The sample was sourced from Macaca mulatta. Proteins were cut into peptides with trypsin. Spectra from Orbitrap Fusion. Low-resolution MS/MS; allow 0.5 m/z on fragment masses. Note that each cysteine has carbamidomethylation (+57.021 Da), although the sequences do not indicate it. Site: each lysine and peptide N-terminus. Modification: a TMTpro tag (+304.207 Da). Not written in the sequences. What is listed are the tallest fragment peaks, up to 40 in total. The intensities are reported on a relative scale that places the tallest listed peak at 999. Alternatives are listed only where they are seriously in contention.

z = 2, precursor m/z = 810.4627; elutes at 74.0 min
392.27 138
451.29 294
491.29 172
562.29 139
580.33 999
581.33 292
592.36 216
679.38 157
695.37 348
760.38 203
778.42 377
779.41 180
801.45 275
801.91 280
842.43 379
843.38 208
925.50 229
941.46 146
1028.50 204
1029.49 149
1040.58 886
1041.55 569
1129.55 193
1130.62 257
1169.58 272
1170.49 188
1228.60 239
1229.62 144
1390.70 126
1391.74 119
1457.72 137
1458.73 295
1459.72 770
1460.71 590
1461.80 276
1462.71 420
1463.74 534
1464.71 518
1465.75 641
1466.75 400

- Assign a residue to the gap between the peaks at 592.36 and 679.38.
  Spacing 87.02 -> serine (S), residue mass 87.03.

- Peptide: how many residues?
  9 residues.

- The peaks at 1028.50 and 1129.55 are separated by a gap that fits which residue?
  The residue mass of threonine (T) is 101.05, which matches the gap of 101.05.

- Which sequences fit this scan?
  - SVTSVFDEK, 99%

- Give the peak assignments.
  451.29 is y1, 580.33 is y2, 695.37 is y3, 842.43 is y4, 941.46 is y5, 1028.50 is y6, 1129.55 is y7, 1228.60 is y8, 392.27 is b1, 491.29 is b2, 592.36 is b3, 679.38 is b4, 778.42 is b5, 925.50 is b6, 1040.58 is b7, 1169.58 is b8, 562.29 is y2-H2O, 760.38 is b5-H2O, 801.45 is prec-H2O(2+), 581.33 is y2 13C, 779.41 is b5 13C, 843.38 is y4 13C, 1029.49 is y6 13C, 1041.55 is b7 13C, 1170.49 is b8 13C, 1229.62 is y8 13C